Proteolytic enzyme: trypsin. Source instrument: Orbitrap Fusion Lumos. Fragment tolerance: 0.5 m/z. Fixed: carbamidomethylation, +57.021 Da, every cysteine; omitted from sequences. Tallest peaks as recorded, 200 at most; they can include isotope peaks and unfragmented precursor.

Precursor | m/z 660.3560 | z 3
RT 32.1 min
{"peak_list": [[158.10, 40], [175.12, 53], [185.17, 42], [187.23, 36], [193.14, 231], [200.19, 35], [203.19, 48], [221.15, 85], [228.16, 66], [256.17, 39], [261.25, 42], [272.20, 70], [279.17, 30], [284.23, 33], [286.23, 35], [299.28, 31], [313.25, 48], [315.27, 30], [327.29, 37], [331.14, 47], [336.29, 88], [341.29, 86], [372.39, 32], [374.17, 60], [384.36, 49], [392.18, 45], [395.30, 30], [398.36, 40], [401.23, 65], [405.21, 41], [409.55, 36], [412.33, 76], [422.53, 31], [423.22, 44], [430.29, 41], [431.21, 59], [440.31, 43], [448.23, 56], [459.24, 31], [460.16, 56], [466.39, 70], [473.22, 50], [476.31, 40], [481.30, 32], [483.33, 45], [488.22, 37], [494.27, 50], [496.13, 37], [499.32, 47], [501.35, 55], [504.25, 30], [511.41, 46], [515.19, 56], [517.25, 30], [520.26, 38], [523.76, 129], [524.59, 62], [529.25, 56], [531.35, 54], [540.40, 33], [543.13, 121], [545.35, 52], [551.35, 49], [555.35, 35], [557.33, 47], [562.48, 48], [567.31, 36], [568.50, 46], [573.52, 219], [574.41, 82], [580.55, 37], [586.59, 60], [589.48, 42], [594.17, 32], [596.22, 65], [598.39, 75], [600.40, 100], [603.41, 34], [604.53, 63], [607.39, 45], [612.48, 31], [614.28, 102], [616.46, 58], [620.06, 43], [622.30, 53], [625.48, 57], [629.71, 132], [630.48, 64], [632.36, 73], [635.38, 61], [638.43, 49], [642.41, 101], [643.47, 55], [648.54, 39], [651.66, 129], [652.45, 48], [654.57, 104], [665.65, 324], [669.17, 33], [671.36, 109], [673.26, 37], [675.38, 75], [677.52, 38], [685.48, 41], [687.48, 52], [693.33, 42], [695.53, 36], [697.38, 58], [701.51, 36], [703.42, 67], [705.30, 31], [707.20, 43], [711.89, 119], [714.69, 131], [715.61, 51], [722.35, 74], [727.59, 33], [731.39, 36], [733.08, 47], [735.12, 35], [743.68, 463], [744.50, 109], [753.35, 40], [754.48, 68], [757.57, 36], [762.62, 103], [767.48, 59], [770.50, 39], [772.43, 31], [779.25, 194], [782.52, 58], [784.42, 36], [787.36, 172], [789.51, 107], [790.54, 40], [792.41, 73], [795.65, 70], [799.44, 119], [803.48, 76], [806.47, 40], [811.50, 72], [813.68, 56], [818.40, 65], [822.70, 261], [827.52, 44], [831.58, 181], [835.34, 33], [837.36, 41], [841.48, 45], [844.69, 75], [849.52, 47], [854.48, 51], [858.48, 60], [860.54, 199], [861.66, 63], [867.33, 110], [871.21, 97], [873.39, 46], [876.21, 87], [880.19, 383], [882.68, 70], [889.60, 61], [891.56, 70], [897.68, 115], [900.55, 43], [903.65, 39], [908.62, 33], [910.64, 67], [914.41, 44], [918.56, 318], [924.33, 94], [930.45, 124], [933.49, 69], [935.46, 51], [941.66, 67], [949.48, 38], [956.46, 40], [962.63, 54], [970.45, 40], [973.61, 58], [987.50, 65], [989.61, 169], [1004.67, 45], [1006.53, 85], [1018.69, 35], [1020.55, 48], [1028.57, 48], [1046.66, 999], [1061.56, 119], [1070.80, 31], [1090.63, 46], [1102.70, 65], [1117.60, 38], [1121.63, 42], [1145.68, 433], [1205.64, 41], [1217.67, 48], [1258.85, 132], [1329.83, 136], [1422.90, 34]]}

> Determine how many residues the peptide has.
It has 21 residues.

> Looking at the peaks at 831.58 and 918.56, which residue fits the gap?
A difference of 86.98 is observed; it matches serine (S), residue mass 87.03.

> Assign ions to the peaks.
mz,ion
175.12,y1 +R
574.41,y5
687.48,y6 +L
744.50,y7 +G
831.58,y8 +S
918.56,y9 +S
989.61,y10 +A
1046.66,y11 +G
523.76,y11²⁺
1145.68,y12 +V
573.52,y12²⁺
1258.85,y13 +L
1329.83,y14 +A
665.65,y14²⁺
743.68,y16²⁺ +GV
779.25,y17²⁺ +A
822.70,y18²⁺ +S
880.19,y19²⁺ +D
221.15,b2 +GY
336.29,b3 +D
423.22,b4 +S
494.27,b5 +A
933.49,b10
1061.56,b12 +GA
871.21,y19-H2O²⁺
193.14,a2
654.57,parent-H2O³⁺

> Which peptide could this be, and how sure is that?
GYDSAGVALVGASSGLTVAKR
Chance of being right: 0.99

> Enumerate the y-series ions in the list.
y1, y5, y6, y7, y8, y9, y10, y11, y12, y13, y14, y16, y17, y18 and y19.

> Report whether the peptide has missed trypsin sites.
Uncut after K20; total 1.

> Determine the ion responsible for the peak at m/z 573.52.
That's y12²⁺ at m/z 573.52, in other words the last 12 residues (VGASSGLTVAKR), charge 2+.

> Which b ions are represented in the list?
b2, b3, b4, b5, b10 and b12.